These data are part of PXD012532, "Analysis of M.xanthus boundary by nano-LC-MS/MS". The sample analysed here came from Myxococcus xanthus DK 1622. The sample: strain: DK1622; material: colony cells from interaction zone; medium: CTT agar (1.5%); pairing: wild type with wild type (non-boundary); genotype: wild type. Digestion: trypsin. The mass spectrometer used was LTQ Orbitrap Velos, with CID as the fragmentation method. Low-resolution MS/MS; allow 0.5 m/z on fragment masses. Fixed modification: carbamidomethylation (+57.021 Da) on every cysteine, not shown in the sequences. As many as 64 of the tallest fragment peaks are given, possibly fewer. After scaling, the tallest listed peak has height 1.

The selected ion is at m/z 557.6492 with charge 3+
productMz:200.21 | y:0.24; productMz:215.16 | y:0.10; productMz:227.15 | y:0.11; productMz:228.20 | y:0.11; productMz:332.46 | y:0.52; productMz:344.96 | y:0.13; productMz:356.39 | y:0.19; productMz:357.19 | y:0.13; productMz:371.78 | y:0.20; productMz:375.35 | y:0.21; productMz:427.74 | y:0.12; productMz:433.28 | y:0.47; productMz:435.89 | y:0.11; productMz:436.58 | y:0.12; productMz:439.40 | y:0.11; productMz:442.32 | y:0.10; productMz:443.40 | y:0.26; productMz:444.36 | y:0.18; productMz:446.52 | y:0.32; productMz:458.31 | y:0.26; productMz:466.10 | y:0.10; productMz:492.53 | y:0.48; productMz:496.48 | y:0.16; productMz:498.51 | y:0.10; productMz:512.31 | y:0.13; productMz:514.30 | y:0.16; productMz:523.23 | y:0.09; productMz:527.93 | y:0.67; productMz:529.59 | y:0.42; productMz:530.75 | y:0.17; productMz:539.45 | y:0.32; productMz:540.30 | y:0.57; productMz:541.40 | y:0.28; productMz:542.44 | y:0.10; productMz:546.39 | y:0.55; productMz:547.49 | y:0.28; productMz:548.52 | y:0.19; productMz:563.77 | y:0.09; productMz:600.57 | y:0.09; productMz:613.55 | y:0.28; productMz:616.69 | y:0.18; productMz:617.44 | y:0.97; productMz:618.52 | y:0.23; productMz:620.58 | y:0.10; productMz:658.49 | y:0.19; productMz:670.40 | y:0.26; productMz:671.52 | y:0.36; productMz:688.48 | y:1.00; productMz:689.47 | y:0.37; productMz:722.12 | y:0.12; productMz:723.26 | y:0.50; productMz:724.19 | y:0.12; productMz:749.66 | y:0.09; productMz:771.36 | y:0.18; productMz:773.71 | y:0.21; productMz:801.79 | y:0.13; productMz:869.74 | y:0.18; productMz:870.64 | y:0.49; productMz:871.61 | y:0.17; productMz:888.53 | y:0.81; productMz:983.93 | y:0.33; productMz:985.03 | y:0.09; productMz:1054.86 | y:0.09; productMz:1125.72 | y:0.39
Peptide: ILESAVEQLAAITGQK (0.99)
Mods: none; Molecular formula: C73H127N19O25; Theoretical neutral mass: 1669.9251 Da; Explained intensity: 54%; Bond coverage: 11 of 15; Neutral mass: 1669.926 Da; Residues the ladder does not order: E7-Q8, G14-K16
Assignments: 227.15 is b(2) | 332.46 is y(3) | 344.96 is y(7)^2 | 356.39 is b(3) | 433.28 is y(4) | 435.89 is b(8)^2 | 443.40 is b(4) | 492.53 is b(9)^2 | 496.48 is b(5)-H2O | 514.30 is b(5) | 527.93 is b(10)^2 | 546.39 is y(5) | 563.77 is b(11)^2 | 613.55 is b(6) | 617.44 is y(6) | 618.52 is y(6) isotope | 658.49 is y(13)^2 | 670.40 is b(13)^2 or y(7)-H2O | 688.48 is y(7) | 689.47 is y(7) isotope | 723.26 is y(14)^2 | 801.79 is y(8) | 870.64 is b(8) | 871.61 is b(8) isotope | 1054.86 is b(10) | 1125.72 is b(11)